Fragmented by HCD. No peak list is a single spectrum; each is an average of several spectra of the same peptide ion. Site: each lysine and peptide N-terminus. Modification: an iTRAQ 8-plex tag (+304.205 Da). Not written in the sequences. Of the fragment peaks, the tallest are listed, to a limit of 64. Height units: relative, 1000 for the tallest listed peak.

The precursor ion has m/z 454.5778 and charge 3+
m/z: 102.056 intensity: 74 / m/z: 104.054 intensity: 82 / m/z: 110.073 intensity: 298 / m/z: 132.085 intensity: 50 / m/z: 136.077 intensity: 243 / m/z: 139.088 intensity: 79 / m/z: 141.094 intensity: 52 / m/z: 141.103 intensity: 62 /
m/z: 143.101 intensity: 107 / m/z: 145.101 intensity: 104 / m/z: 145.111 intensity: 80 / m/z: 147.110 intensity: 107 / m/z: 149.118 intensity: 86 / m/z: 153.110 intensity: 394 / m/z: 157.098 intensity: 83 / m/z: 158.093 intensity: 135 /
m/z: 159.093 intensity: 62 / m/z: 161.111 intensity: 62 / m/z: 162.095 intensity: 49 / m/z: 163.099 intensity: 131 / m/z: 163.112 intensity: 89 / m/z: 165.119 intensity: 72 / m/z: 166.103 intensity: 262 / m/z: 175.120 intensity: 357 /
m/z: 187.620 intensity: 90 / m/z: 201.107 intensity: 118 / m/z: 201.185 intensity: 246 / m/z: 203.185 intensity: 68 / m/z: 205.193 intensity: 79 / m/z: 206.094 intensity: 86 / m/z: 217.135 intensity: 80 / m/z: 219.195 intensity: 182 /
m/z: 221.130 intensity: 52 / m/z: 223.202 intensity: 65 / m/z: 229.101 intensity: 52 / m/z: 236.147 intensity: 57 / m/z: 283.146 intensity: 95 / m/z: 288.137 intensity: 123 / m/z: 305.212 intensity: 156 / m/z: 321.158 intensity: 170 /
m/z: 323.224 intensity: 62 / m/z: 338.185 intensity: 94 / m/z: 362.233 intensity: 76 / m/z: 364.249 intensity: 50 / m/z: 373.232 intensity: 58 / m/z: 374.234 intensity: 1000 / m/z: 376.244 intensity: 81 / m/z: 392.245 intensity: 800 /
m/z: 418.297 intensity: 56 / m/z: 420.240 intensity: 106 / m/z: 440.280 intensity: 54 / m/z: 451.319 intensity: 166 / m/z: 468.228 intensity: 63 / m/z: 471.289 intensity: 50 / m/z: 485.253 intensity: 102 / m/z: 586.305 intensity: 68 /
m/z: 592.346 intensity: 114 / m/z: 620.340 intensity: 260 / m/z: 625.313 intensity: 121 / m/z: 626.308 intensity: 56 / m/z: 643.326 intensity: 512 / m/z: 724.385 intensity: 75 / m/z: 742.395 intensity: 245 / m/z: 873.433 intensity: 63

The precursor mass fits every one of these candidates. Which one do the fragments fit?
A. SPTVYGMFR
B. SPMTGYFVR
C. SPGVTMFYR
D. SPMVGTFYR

SPMVGTFYR, option D. Matches (b and y ions) = 3 for A, 5 for B, 5 for C and 9 for D.

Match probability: 99%
Peak annotations: 104.054 (imm. M); 136.077 (imm. Y); 158.093 (y(1)-NH3+); 175.120 (y(1)+); 288.137 (int. MVG); 305.212 (whole tag); 321.158 (y(2)-NH3+); 338.185 (y(2)+); 364.249 (a(1)+); 392.245 (b(1)+); 468.228 (y(3)-NH3+); 471.289 (b(2)-H2O+); 485.253 (y(3)+); 586.305 (y(4)+); 592.346 (a(3)+); 620.340 (b(3)+); 625.313 (y(5)-H2O+); 626.308 (y(5)-NH3+); 643.326 (y(5)+); 724.385 (y(6)-H2O+); 742.395 (y(6)+); 873.433 (y(7)+)